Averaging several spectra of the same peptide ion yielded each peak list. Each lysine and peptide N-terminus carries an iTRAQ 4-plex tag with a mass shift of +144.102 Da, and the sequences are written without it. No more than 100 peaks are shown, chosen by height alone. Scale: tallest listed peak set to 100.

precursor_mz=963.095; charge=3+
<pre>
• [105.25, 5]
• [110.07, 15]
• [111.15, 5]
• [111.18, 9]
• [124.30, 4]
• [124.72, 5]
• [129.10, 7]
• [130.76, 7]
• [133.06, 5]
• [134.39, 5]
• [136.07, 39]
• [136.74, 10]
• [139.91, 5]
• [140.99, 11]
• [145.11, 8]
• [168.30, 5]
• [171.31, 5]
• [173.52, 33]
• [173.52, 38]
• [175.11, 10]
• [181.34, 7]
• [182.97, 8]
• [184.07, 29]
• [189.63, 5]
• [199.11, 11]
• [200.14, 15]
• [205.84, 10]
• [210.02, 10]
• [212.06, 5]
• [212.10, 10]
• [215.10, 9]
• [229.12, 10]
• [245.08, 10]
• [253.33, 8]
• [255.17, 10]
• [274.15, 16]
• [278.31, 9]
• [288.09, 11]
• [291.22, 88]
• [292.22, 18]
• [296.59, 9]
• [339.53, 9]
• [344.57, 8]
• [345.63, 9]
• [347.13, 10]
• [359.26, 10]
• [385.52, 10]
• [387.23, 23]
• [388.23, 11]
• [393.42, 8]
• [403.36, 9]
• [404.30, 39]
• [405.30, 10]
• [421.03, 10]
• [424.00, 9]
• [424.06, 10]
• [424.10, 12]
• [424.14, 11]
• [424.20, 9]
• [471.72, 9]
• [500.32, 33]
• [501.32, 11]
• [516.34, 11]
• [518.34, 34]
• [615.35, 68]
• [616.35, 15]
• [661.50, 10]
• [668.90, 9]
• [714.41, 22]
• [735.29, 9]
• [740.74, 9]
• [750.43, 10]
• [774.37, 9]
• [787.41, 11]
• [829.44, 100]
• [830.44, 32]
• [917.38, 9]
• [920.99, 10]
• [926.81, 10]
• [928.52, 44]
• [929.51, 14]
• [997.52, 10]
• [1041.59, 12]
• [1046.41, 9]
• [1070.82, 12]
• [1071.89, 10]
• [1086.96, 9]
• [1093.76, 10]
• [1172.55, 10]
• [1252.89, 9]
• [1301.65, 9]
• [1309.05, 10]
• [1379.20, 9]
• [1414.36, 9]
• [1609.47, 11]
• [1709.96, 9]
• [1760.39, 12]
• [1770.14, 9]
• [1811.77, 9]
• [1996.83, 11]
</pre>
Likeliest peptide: EIIDVDVLDENMNS(ph)NNS(ph)YNIK - highly likely, 95%
Modifications: phosphorylation on S14 and phosphorylation on S17 | Formula: C110[13C]6H189N29[15N]2O48P2S | Bonds covered: 12 of 20 | Residues whose order the peaks leave open: D9-S14, N15-Y18
Assignments: 136.07 = imm(Y), 145.11 = whole tag, 274.15 = b1, 291.22 = y1, 292.22 = y1 isotope, 387.23 = b2, 388.23 = b2 isotope, 404.30 = y2, 405.30 = y2 isotope, 500.32 = b3, 501.32 = b3 isotope, 518.34 = y3, 615.35 = b4, 616.35 = b4 isotope, 714.41 = b5, 750.43 = y5-H3PO4, 829.44 = b6, 830.44 = b6 isotope, 928.52 = b7, 929.51 = b7 isotope, 1041.59 = b8, 1811.77 = b14

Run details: The biological material was derived from Plasmodium falciparum. MS/MS fragmentation: HCD.